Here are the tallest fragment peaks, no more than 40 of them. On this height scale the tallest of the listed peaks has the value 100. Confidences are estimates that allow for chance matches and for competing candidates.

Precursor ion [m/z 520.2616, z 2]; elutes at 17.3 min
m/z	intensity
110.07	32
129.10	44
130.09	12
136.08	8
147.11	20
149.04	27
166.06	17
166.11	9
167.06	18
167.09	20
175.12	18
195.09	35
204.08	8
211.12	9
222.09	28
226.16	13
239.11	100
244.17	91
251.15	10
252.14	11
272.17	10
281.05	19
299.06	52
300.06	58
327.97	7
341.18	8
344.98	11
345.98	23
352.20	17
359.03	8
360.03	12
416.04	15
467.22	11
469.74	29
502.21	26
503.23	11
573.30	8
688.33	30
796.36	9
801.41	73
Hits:
#1 THIDNTNPK, 99%
Elemental formula: C43H70N14O16 | Calculated monoisotopic mass: 1038.5094 Da | Error: -0.7 ppm | Share of listed intensity explained: 53% | Backbone bonds with an ion: 6 of 8 | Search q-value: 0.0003 | Order not shown by the fragments: N5-N7
Peak annotations: b2 239.11, y2 244.17, y7 801.41, y1-H2O 129.10, Imm-H 110.07, y6 688.33, y8²⁺ 469.74, y1 147.11, b3 352.20, y2-H2O 226.16, y1-NH3 130.09, b4 467.22, HI internal 251.15, b7 796.36, a2 211.12, y3-NH3 341.18, y5 573.30

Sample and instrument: The specimen is from Bombyx mori. Sample conditions: material: whole animal; time: pupa, day 3 post-pupation; stage: pupa. Digestion protease: trypsin. Recorded with HCD fragmentation (instrument: Orbitrap Exploris 480).